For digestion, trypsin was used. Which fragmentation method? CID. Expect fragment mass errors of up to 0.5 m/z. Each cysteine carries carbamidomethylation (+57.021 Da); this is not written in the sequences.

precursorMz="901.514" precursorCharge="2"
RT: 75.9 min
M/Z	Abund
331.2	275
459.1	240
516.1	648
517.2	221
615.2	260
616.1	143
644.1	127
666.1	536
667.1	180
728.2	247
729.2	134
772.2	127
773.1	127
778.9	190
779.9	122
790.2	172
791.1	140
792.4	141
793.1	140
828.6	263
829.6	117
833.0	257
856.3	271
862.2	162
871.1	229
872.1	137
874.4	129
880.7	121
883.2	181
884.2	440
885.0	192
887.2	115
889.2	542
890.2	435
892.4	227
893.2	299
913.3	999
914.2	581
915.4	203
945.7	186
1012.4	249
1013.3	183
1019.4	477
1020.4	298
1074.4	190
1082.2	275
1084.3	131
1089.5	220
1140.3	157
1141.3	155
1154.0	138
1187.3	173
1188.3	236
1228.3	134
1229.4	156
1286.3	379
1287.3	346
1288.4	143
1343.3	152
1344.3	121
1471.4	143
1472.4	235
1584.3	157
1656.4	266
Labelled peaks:
mz,ion
459.1,y4
516.1,y5 +G
615.2,y6 +V
728.2,y7 +L
856.3,y8 +Q
913.3,y9 +G
1012.4,y10 +V
1140.3,y12 +GA
790.2,b9
889.2,b10 +V
1074.4,b12 +GQ
1286.3,b14 +LV
644.1,b7-H2O
772.2,b9-H2O
892.4,precursor-H2O++
517.2,y5 M+1
729.2,y7 M+1
914.2,y9 M+1
1013.3,y10 M+1
1287.3,b14 M+1
Leading candidate: VFVSAASGAVGQLVGQLAK
Conf.: likely, 70%
Alternatives: VFVSAASGAVGQIVGQLAK [unlikely, 25%]